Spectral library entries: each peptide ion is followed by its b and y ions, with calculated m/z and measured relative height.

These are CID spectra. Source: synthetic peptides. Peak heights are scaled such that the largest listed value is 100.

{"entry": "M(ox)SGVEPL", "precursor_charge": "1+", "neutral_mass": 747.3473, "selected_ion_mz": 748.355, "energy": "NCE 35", "mz": [229.155,235.075,292.096,358.197,391.165,457.266,514.287,520.207,617.260], "I": [3.0,3.0,2.0,5.0,11.0,1.0,2.0,100.0,3.0], "label": ["y2","b2","b3","y3","b4","y4","y5","b5","b6"]}

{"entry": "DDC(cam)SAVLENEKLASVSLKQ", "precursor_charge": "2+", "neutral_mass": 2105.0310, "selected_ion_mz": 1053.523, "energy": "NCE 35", "mz": [388.255,391.092,475.287,478.124,487.306,549.161,574.356,608.848,631.272,648.229,661.388,687.814,723.332,729.912,732.425,761.313,766.849,779.446,814.965,816.383,845.509,858.481,859.899,890.356,916.441,938.496,973.604,980.488,996.009,1004.399,1102.647,1133.442,1216.690,1261.536,1345.732,1374.621,1445.658,1458.816,1532.690,1557.885,1628.922,1631.758,1715.954,1718.790,1831.874,1959.969], "I": [7.0,4.0,32.0,2.0,3.0,14.0,10.0,2.0,4.0,25.0,29.0,2.0,5.0,4.0,25.0,14.0,2.0,8.0,6.0,4.0,25.0,13.0,5.0,17.0,3.0,100.0,24.0,5.0,61.0,4.0,12.0,21.0,47.0,4.0,48.0,29.0,35.0,66.0,8.0,15.0,4.0,23.0,2.0,7.0,12.0,2.0], "label": ["y3","b3","y4","b4","y9^2","b5","y5","y11^2","b11^2","b6","y6","b12^2","b13^2","y13^2","y7","b7","b14^2","y14^2","y15^2","b15^2","y8","y16^2","b16^2","b8","b17^2","y17^2","y9","b18^2","y18^2","b9","y10","b10","y11","b11","y12","b12","b13","y13","b14","y14","y15","b15","y16","b16","b17","b18"]}

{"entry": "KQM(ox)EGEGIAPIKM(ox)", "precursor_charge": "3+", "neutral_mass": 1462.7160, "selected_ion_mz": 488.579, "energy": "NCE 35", "mz": [166.053,252.646,288.165,294.148,344.707,360.155,373.217,388.666,404.196,407.232,437.739,445.208,480.726,504.285,529.253,533.239,575.322,585.795,590.260,604.289,649.842,668.318,688.406,719.303,745.428,776.324,889.408,960.445], "I": [2.0,20.0,31.0,2.0,4.0,2.0,7.0,3.0,1.0,4.0,2.0,75.0,42.0,100.0,3.0,1.0,51.0,4.0,2.0,1.0,12.0,10.0,2.0,5.0,2.0,7.0,15.0,6.0], "label": ["y1","y4^2","y5^2","y2","y6^2","b6^2","y7^2","b7^2","b3","y3","y8^2","b8^2","b9^2","y4","b10^2","b4","y5","b11^2","b5","y11^2","b12^2","y12^2","y6","b6","y7","b7","b8","b9"]}

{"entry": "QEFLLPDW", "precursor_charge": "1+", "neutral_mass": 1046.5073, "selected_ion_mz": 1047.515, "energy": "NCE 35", "mz": [320.124,405.177,417.177,518.261,530.261,631.345,643.345,728.398,790.413,843.425], "I": [1.0,9.0,37.0,12.0,12.0,100.0,2.0,3.0,6.0,6.0], "label": ["y2","b3","y3","b4","y4","b5","y5","b6","y6","b7"]}

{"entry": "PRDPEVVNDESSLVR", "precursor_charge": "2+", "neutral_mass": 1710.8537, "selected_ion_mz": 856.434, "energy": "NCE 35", "mz": [254.161,369.188,460.228,474.303,561.336,595.283,663.302,672.344,690.378,694.352,719.844,769.378,793.420,805.405,807.908,907.463,919.448,1018.516,1022.490,1117.585,1151.533,1238.565,1246.627,1325.597,1343.680,1438.681,1458.707,1537.749], "I": [5.0,32.0,2.0,3.0,18.0,13.0,3.0,15.0,68.0,5.0,2.0,2.0,6.0,5.0,3.0,4.0,9.0,11.0,66.0,19.0,15.0,4.0,2.0,5.0,100.0,3.0,16.0,12.0], "label": ["b2","b3","y8^2","y4","y5","b5","b12^2","y12^2","y6","b6","b13^2","b14^2","b7","y7","y14^2","b8","y8","y9","b9","y10","b10","b11","y11","b12","y12","b13","y13","b14"]}

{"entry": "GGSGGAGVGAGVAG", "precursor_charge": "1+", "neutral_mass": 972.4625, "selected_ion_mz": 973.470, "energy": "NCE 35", "mz": [431.225,530.293,543.252,587.315,600.274,658.352,671.311,715.373,728.332,772.395,827.401,859.427,898.438], "I": [5.7,5.7,11.3,13.2,3.8,3.8,13.2,5.7,9.4,9.4,90.6,5.7,100.0], "label": ["y6","y7","b8","y8","b9","y9","b10","y10","b11","y11","b12","y12","b13"]}

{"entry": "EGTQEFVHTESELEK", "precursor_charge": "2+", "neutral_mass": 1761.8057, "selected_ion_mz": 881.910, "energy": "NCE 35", "mz": [389.239,605.314,674.325,692.289,734.357,738.354,788.878,791.357,808.857,817.389,835.404,928.416,972.463,1029.464,1071.532,1158.506,1218.600,1245.538,1347.643,1374.581,1487.665,1616.708], "I": [8.6,17.1,20.0,2.9,14.3,5.7,11.4,8.6,8.6,25.7,40.0,17.1,100.0,8.6,37.1,11.4,40.0,2.9,17.1,8.6,8.6,14.3], "label": ["y3","y5","y11^2","b6","y6","y12^2","y13^2","b7","b14^2","y14^2","y7","b8","y8","b9","y9","b10","y10","b11","y11","b12","b13","b14"]}

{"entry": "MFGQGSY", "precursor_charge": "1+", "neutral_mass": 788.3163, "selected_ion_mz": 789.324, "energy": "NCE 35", "mz": [269.113,279.116,326.135,336.138,454.193,464.196,511.215,521.218,608.250,658.283], "I": [3.1,30.8,10.8,13.8,21.5,83.1,100.0,40.0,75.4,21.5], "label": ["y2","b2","y3","b3","y4","b4","y5","b5","b6","y6"]}

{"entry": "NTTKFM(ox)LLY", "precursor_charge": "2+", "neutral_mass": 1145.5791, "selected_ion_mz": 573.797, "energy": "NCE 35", "mz": [182.081,216.098,295.165,317.146,408.249,426.718,445.241,466.252,483.260,516.775,555.285,592.309,702.353,739.344,830.448,852.428,931.496,965.512], "I": [10.0,7.0,7.0,1.0,4.0,24.0,2.0,3.0,100.0,3.0,34.0,1.0,3.0,6.0,5.0,35.0,15.0,32.0], "label": ["y1","b2","y2","b3","y3","b7^2","b4","y7^2","b8^2","y8^2","y4","b5","y5","b6","y6","b7","y7","b8"]}

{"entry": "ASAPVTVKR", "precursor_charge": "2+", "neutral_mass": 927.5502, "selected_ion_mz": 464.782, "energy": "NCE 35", "mz": [175.119,301.703,303.214,350.229,385.748,402.282,426.235,429.264,503.330,527.282,602.398,626.351,699.451,754.446,770.488], "I": [7.0,2.0,7.0,100.0,42.0,3.0,2.0,12.0,11.0,1.0,5.0,1.0,33.0,1.0,4.0], "label": ["y1","y5^2","y2","y6^2","y7^2","y3","b5","y8^2","y4","b6","y5","b7","y6","b8","y7"]}